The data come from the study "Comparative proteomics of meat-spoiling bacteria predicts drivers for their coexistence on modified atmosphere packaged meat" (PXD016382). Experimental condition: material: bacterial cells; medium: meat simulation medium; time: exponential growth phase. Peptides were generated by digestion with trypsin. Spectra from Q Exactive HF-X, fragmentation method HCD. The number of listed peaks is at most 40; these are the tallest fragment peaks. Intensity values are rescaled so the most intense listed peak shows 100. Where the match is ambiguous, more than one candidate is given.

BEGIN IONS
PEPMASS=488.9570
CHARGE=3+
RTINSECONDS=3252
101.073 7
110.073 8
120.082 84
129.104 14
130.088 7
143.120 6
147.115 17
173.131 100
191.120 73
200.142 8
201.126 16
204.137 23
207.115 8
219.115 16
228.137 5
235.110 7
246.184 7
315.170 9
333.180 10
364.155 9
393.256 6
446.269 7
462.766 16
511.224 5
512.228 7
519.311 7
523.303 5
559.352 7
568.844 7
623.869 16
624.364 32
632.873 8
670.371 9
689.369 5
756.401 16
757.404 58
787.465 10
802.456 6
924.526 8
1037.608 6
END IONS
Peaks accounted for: 147.115 is y1; 204.137 is y2; 333.180 is y3; 446.269 is y4; 559.352 is y5; 787.465 is y7; 924.526 is y8; 462.766 is y8^2; 1037.608 is y9; 519.311 is y9^2; 568.844 is y10^2; 632.873 is y11^2; 201.126 is b2; 129.104 is y1-18; 130.088 is y1-17; 315.170 is y3-18; 623.869 is y11-18^2; 624.364 is y11-17^2; 173.131 is a2; 200.142 is int(QV-28); 228.137 is int(QV); 101.073 is immonium Q; 110.073 is immonium H
Candidate peptides:
* SLQVLHDILIEGK - 0.99
Molecular formula: C66H113N17O20
Explained intensity: 52%
Backbone bonds with an ion: 10 of 12
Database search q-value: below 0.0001
Measured neutral mass: 1463.849 Da
Order taken from the database: S1-L2, D7-I8